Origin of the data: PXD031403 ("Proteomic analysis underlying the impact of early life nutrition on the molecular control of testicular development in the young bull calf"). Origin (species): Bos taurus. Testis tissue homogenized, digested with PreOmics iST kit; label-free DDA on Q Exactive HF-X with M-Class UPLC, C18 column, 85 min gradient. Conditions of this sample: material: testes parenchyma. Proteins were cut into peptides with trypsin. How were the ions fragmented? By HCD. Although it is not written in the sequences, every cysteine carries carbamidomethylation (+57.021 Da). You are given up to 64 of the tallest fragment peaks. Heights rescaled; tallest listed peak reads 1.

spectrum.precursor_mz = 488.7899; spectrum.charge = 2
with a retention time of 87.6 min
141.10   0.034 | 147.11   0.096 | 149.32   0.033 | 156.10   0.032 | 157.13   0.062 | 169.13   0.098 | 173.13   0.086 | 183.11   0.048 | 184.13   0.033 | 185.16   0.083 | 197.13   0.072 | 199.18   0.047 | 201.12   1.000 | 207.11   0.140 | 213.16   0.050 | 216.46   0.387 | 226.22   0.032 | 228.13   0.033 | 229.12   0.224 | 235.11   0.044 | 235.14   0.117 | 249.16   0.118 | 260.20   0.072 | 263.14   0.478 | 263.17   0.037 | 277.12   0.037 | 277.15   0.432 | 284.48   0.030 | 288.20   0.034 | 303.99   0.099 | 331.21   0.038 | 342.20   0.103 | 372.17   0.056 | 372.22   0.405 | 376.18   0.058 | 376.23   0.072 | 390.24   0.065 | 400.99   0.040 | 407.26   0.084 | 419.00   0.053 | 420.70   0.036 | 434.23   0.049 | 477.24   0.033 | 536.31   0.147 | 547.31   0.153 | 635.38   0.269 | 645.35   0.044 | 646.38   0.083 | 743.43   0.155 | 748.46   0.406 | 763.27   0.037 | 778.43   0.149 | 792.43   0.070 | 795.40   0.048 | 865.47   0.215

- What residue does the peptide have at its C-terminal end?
  Lysine, symbol K.

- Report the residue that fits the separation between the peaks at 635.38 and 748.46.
  The peaks are 113.08 apart, matching leucine or isoleucine (L/I) with residue mass 113.08.

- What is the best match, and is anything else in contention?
  DIIVEFIK
How sure: 99%
Close rivals: none found

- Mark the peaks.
  y(1) (147.11); y(2) (260.20); y(3) (407.26); y(4) (536.31); y(5) (635.38); y(6) (748.46); b(2) (229.12); b(3) (342.20); y(3)-NH3 (390.24); a(2) (201.12)